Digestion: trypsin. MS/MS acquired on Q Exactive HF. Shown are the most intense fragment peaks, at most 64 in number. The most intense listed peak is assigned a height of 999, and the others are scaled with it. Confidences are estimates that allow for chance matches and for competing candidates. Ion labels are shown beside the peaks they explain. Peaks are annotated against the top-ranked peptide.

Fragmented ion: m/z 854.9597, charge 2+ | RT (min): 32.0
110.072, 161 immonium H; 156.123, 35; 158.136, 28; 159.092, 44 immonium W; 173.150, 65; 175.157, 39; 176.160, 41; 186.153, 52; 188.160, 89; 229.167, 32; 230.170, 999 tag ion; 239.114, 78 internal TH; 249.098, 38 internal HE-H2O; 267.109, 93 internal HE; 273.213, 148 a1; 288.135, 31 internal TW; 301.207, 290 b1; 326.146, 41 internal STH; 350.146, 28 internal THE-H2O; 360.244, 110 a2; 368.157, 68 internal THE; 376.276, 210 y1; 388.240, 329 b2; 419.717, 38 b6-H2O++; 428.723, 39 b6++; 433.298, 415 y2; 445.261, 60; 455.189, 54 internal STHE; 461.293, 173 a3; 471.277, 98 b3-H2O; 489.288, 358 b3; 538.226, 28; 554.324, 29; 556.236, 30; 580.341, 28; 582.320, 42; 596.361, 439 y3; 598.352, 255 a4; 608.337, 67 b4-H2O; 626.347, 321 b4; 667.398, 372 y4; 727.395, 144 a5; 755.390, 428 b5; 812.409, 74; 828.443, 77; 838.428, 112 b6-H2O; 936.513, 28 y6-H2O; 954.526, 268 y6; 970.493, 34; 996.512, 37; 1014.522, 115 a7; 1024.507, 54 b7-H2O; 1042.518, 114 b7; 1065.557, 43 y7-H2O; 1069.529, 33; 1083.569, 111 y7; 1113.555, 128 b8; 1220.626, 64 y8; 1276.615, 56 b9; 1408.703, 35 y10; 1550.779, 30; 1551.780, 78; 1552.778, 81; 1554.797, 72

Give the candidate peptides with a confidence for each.
[+229.1629]-ASTHETWAYGK[+229.1629]
Probability correct: 99%